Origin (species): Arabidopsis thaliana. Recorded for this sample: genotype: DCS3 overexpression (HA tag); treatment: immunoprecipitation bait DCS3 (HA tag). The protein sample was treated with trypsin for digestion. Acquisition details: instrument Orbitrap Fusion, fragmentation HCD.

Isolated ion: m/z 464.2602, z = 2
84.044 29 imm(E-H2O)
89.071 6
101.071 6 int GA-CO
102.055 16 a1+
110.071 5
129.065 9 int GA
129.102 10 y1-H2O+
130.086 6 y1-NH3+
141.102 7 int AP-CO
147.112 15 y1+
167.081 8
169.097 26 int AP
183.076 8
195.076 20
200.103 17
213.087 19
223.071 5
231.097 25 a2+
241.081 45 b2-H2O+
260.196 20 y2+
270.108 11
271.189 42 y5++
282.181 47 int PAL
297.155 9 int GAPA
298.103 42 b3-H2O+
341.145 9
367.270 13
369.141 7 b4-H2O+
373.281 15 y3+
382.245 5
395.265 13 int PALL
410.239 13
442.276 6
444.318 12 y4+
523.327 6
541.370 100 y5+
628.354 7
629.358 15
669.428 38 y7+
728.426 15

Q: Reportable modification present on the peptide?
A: None to report.

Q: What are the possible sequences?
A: EEGAPALLK (very strong)

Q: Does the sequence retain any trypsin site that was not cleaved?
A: None.

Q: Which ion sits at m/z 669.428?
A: m/z 669.428 is y7+: the last 7 residues (GAPALLK), charge 1+.

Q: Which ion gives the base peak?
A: At m/z 541.370: y5+, corresponding to the last 5 residues (PALLK), charge 1+.